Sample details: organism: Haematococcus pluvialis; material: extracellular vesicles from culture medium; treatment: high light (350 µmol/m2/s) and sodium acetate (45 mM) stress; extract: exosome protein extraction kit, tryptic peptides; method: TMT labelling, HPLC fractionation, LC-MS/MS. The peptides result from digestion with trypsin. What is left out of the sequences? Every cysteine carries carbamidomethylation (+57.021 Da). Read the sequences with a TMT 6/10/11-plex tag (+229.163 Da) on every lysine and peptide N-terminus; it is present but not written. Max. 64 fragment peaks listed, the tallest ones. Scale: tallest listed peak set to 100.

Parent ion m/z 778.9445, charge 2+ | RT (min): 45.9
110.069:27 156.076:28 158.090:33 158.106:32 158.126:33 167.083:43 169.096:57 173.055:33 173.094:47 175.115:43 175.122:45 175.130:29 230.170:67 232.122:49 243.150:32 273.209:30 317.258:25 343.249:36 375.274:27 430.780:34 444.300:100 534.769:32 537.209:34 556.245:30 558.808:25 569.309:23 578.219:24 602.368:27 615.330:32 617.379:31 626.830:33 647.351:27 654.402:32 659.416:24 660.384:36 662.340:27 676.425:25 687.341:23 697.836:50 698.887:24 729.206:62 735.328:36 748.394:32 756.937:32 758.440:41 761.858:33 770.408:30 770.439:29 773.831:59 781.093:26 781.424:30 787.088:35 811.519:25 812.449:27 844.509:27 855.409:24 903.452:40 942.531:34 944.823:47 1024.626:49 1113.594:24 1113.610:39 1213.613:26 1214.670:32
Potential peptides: {"LTPILEGAPNFR": 0.90}
Molecular formula: C69[13C]4H118N17[15N]O19; Share of listed intensity explained: 21%; Backbone bonds with an ion: 5 of 11; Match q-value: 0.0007; Neutral mass: 1555.874 Da; Stretches of unproven order: P3-I4, L5-A8, P9-F11
Fragment matches:
110.069 27 ?
156.076 28 ?
158.090 33 y1-NH3
158.106 32 ?
158.126 33 ?
167.083 43 ?
169.096 57 ?
173.055 33 ?
173.094 47 ?
175.115 43 ?
175.122 45 y1
175.130 29 ?
230.170 67 tag ion
232.122 49 ?
243.150 32 ?
273.209 30 ?
317.258 25 ?
343.249 36 b1
375.274 27 ?
430.780 34 ?
444.300 100 b2
534.769 32 ?
537.209 34 ?
556.245 30 ?
558.808 25 ?
569.309 23 ?
578.219 24 ?
602.368 27 ?
615.330 32 ?
617.379 31 ?
626.830 33 ?
647.351 27 ?
654.402 32 ?
659.416 24 ?
660.384 36 ?
662.340 27 ?
676.425 25 ?
687.341 23 ?
697.836 50 ?
698.887 24 ?
729.206 62 ?
735.328 36 ?
748.394 32 ?
756.937 32 ?
758.440 41 ?
761.858 33 ?
770.408 30 ?
770.439 29 precursor-NH3²⁺
773.831 59 ?
781.093 26 ?
781.424 30 ?
787.088 35 ?
811.519 25 ?
812.449 27 ?
844.509 27 ?
855.409 24 ?
903.452 40 y8
942.531 34 ?
944.823 47 ?
1024.626 49 b8
1113.594 24 ?
1113.610 39 y10
1213.613 26 ?
1214.670 32 y11